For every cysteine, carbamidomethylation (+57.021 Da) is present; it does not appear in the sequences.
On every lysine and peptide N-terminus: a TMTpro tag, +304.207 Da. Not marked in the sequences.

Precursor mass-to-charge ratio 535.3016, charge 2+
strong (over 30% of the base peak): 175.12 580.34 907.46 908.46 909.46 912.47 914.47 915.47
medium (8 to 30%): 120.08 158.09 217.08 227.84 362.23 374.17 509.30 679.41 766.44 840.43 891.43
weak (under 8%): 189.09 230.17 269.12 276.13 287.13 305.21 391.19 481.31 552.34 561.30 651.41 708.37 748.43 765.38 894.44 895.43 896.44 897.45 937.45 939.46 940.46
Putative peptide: GFAVSER
Probability: 99%
PTMs: only the fixed ones; Chemical formula: C41[13C]7H77N11[15N]2O14; Theoretical neutral mass: 1068.5888 Da; Organism: Homo sapiens; Measured neutral mass: 1068.589 Da; Order not shown by the fragments: none
Ions assigned: 175.12 y1 +R, 391.19 y3 +SE, 561.30 y5 +AV, 708.37 y6 +F, 362.23 b1 +G, 509.30 b2 +F, 580.34 b3 +A, 679.41 b4 +V, 766.44 b5 +S, 158.09 y1-17, 287.13 y2-17, 374.17 y3-17, 748.43 b5-18, 481.31 a2, 552.34 a3, 651.41 a4, 120.08 immonium F, 305.21 tag ion

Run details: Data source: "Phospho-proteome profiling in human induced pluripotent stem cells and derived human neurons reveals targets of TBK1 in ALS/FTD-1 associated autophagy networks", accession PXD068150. The sample is from Homo sapiens. Sample conditions: method: TMTpro 18-plex, Orbitrap HCD MS2. Protease used: trypsin. Acquired with HCD fragmentation.